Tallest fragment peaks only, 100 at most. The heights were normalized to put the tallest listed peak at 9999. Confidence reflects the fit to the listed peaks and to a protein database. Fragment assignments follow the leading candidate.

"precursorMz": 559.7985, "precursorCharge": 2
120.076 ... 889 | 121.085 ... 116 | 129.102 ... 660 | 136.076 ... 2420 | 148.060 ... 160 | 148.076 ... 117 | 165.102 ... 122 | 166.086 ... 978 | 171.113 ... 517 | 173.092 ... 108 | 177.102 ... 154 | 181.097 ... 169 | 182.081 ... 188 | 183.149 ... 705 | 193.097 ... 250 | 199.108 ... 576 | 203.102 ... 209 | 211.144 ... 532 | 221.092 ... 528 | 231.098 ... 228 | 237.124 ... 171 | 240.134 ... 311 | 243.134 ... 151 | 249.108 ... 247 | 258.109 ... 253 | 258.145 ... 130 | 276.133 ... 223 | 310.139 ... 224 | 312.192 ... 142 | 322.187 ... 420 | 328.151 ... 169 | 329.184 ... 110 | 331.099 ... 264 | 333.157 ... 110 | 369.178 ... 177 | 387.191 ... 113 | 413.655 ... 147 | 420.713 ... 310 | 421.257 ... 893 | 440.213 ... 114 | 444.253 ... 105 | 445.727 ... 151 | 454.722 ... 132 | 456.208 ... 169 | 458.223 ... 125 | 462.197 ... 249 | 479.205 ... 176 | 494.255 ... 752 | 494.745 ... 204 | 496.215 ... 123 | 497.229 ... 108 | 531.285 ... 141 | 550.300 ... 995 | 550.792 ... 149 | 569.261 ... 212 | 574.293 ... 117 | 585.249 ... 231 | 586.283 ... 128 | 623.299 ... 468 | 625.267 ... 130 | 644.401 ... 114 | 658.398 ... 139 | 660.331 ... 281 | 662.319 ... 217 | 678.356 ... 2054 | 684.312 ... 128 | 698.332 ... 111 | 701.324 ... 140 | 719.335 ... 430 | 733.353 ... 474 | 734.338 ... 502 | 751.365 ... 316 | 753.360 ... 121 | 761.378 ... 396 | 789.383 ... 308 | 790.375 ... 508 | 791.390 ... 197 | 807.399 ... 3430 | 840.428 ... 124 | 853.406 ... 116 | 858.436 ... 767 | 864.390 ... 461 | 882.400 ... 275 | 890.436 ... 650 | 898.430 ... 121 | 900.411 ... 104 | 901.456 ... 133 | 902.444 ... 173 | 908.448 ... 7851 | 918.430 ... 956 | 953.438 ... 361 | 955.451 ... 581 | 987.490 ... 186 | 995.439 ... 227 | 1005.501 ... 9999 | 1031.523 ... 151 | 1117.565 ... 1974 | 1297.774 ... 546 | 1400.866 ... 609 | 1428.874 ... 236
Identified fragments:
mz,ion
166.086,y1
322.187,y2
421.257,y3
550.300,y4
678.356,y5
807.399,y6
908.448,y7
454.722,y7^2+
1005.501,y8
211.144,b2
312.192,b3
698.332,b6
148.076,y1-H2O
789.383,y6-H2O
790.375,y6-NH3
890.436,y7-H2O
445.727,y7-H2O^2+
987.490,y8-H2O
494.745,y8-NH3^2+
183.149,a2
550.792,prec-H2O^2+
171.113,internal PT-CO
181.097,internal PT-H2O
199.108,internal PT
203.102,internal TE-CO
231.098,internal TE
258.109,internal EQ
310.139,internal PTE-H2O
328.151,internal PTE
456.208,internal PTEQ
585.249,internal PTEQE
Top hit: LPTEQEVRF (very high, 99%)
Elemental formula: C50H79N13O16
Theoretical neutral mass: 1117.5768 Da
Cleavages seen: 8 of 8
Protein: FAD-dependent oxidoreductase domain-containing protein 2 (FOXRED2, Q8IWF2)
Order not fixed by the main ion series: none
Likely interfering peptide: YGFQEKEAF [z=2] - b2 221.092, y2 237.124, b4 496.215, y5 623.299, y6 751.365, b6 753.360, b7 882.400, y7 898.430, b8 953.438, y8 955.451

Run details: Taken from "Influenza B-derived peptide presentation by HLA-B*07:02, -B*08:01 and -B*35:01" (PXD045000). Source organism: Homo sapiens. The experiment did not involve protease digestion of the sample. Instrument | Q Exactive.